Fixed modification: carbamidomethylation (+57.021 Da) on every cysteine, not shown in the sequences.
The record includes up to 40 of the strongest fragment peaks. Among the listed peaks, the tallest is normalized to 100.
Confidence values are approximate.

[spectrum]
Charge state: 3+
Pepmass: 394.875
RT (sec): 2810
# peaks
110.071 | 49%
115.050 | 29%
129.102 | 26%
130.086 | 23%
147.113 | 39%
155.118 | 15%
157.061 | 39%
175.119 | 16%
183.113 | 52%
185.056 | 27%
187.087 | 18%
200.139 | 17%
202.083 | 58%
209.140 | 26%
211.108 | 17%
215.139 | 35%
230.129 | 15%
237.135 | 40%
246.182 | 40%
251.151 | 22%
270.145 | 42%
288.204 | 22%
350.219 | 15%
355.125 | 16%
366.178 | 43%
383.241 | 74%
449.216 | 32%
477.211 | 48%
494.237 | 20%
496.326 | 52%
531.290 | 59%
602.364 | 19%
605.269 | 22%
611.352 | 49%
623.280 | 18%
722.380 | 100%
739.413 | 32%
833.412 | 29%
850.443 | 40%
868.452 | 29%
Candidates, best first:
1) SNLEQDLHVK	0.99
PTMs: none
Elemental formula: C50H83N15O18
What each peak is: 147.113 -> y1 +K, 246.182 -> y2 +V, 383.241 -> y3 +H, 496.326 -> y4 +L, 611.352 -> y5 +D, 739.413 -> y6 +Q, 868.452 -> y7 +E, 202.083 -> b2 +SN, 129.102 -> y1-H2O, 130.086 -> y1-NH3, 722.380 -> y6-NH3, 850.443 -> y7-H2O, 185.056 -> b2-NH3, 209.140 -> int. HV-CO, 237.135 -> int. HV, 251.151 -> int. LH, 350.219 -> int. LHV, 366.178 -> int. DLH, 494.237 -> int. QDLH, 110.071 -> imm. H

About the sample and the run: Sample conditions: organism: Cuerna striata; material: spermatostyles (pooled from several males); extract: SDS-PAGE gel slice, in-gel tryptic digest; fraction: gel slice 2. Peptides were produced with trypsin as the protease. Instrument of acquisition: Orbitrap Fusion Lumos.